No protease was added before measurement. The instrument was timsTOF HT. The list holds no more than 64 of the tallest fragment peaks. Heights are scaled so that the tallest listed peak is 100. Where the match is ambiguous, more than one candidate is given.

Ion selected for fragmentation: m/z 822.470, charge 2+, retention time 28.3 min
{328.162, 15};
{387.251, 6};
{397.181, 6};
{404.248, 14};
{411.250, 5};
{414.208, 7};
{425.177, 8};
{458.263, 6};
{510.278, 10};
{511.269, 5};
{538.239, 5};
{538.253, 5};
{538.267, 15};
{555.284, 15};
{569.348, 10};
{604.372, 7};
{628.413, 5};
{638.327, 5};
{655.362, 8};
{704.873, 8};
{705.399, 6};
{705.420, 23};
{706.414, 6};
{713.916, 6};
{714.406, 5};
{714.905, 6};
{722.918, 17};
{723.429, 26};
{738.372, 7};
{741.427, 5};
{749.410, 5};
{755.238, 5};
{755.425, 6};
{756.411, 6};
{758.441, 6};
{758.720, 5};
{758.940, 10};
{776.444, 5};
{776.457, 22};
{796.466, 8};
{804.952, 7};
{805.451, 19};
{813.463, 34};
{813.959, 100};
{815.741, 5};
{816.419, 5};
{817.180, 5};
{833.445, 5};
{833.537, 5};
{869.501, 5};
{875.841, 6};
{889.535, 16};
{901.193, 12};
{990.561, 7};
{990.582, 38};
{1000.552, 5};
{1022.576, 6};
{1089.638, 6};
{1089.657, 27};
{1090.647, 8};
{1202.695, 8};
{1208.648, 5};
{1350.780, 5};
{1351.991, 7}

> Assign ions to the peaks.
404.248 [y_3 +KEK]; 604.372 [y_5 +SI]; 705.420 [y_6 +T]; 776.457 [y_7 +A]; 889.535 [y_8 +L]; 990.582 [y_9 +T]; 1089.657 [y_10 +V]; 722.918 [y_13 2+ +QNI]; 758.441 [y_14 2+ +A]; 328.162 [b_3 +QAQ]; 555.284 [b_5 +NI]; 749.410 [b_14 2+]; 713.916 [y_13-H2O 2+]; 714.406 [y_13-NH3 2+]; 425.177 [b_4-NH3]; 538.267 [b_5-NH3]; 738.372 [b_7-NH3]; 1022.576 [b_10-H2O]; 1350.780 [b_13-H2O]; 813.463 [p-H2O 2+]; 813.959 [p-NH3 2+]; 458.263 [int(SIKE)]; 714.905 [y_13-NH3 2+ 13C]; 758.940 [y_14 2+ 13C]

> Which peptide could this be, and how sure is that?
QAQNIVTLATSIKEK - 99%

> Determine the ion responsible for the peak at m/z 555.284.
For m/z 555.284, the assignment is b_5: the first 5 residues (QAQNI), charge 1+.

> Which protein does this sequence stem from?
Citramalyl-CoA lyase, mitochondrial (Clybl, Q8R4N0), residues 324 to 338; it is shared, with other genes numbering 1.

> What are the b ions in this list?
b3, b5 and b14.